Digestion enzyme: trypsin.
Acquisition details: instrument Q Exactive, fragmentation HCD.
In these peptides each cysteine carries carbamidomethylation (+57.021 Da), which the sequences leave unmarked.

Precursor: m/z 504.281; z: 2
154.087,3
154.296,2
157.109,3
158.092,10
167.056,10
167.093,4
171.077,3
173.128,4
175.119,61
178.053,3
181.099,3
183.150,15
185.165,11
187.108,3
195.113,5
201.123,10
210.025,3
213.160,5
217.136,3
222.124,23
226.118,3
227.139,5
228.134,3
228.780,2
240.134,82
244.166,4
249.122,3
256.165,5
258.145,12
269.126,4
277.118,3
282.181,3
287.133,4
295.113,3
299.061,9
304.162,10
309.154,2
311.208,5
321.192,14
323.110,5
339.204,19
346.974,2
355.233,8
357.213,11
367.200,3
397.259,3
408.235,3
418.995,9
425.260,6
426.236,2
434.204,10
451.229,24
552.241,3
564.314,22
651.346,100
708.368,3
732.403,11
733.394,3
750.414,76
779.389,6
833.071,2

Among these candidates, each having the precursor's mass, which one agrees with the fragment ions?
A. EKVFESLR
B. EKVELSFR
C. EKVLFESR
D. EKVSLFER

Answer: D (EKVSLFER). In terms of matched b and y ions, the counts are 5 for A, 5 for B, 5 for C and 8 for D.

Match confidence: confident, 99%
What each peak is:
157.109 → y1-18
158.092 → y1-17
173.128 → int. SL-28
175.119 → y1
187.108 → int. VS
201.123 → int. SL
240.134 → b2-18
249.122 → int. FE-28
258.145 → b2
277.118 → int. FE
287.133 → y2-17
304.162 → y2
339.204 → b3-18
357.213 → b3
367.200 → y6-17^2+
426.236 → b4-18
434.204 → y3-17
451.229 → y3
564.314 → y4
651.346 → y5
732.403 → y6-18
733.394 → y6-17
750.414 → y6